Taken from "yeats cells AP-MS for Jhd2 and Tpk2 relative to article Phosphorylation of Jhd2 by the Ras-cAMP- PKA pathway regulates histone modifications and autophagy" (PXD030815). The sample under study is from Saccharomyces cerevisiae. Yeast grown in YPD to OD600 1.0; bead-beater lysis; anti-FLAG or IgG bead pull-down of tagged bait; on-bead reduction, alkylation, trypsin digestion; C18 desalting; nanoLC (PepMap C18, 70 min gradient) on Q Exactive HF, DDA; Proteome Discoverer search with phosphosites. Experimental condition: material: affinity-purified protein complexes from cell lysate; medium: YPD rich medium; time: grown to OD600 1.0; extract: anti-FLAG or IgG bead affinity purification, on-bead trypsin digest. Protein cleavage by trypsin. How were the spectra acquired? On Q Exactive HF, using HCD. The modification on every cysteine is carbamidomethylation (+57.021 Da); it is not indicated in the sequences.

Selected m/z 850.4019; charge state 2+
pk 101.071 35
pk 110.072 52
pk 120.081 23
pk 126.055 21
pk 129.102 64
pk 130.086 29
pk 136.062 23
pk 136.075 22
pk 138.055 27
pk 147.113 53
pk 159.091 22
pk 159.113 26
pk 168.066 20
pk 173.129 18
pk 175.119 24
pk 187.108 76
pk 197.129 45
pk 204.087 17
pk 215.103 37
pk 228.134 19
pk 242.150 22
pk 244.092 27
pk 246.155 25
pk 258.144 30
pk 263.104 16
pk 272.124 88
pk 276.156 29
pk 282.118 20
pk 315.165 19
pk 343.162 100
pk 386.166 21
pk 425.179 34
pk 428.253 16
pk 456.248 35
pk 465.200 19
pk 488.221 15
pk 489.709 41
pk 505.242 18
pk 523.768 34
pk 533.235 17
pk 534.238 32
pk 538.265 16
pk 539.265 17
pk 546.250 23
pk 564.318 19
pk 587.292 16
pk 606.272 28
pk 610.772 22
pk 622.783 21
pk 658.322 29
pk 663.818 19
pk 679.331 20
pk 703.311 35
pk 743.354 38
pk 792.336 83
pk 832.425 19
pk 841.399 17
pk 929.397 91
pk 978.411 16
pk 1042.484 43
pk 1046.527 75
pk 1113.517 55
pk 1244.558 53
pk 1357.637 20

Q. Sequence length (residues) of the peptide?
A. 17 amino acid residues.

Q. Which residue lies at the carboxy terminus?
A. Lysine, symbol K.

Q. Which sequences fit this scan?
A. DVGALMALHGEGSGEEK - almost certain, 99%

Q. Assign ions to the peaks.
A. y1 +K at 147.113, y2 +E at 276.156, y6 at 606.272, y8 +GE at 792.336, y9 +H at 929.397, y9^2+ at 465.200, y10 +L at 1042.484, y11 +A at 1113.517, y12 +M at 1244.558, y12^2+ at 622.783, y13 +L at 1357.637, y13^2+ at 679.331, y15^2+ +GA at 743.354, b2 +DV at 215.103, b3 +G at 272.124, b4 +A at 343.162, b5 +L at 456.248, b6 +M at 587.292, b7 +A at 658.322, y1-H2O at 129.102, y1-NH3 at 130.086, y2-H2O at 258.144, a2 at 187.108, a4 at 315.165, a5 at 428.253, precursor-H2O^2+ at 841.399, int(VGA) at 228.134, int(GAL) at 242.150, int(GEG) at 244.092, Imm-H at 110.072

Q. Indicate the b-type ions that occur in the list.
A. b2, b3, b4, b5, b6 and b7.